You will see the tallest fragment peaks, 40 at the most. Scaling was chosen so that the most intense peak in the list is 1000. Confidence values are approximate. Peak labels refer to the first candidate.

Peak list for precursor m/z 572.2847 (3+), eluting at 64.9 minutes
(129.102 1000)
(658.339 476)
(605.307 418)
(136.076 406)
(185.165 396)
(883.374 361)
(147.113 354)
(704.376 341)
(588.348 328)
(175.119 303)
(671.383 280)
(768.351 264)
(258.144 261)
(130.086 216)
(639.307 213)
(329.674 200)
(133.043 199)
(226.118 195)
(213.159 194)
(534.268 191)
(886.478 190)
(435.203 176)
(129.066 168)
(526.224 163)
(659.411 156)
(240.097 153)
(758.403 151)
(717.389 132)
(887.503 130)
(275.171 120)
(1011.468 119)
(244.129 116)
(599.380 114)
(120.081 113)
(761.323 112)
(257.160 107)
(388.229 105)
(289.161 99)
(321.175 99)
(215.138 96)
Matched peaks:
- 129.102: y1-H2O
- 130.086: y1-NH3
- 133.043: immonium C(cam)
- 147.113: y1
- 257.160: y2-H2O
- 258.144: y2-NH3
- 275.171: y2
- 435.203: y3
- 526.224: b4
- 534.268: y4
- 605.307: y5
- 639.307: b5
- 704.376: y6
- 768.351: b6
- 883.374: b7
- 1011.468: b8
Best match: (pyro)-QREELEDKVAVC(cam)QK [99%]
Molecular formula: C71H119N21O26S; Matched intensity: 49%; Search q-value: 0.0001; Precursor neutral mass: 1713.832 Da; Order not fixed by the main ion series: Q1-E4

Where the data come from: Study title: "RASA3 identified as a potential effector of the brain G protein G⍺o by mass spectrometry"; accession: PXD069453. Species of origin: Mus musculus. Recorded for this sample: material: whole brain lysate immunoprecipitate; treatment: anti-Gαo IP, GDP; dose: 100 µM nucleotide; extract: gel plug in-gel tryptic digest. For digestion, trypsin was used. Instrument for these spectra: Q Exactive Plus.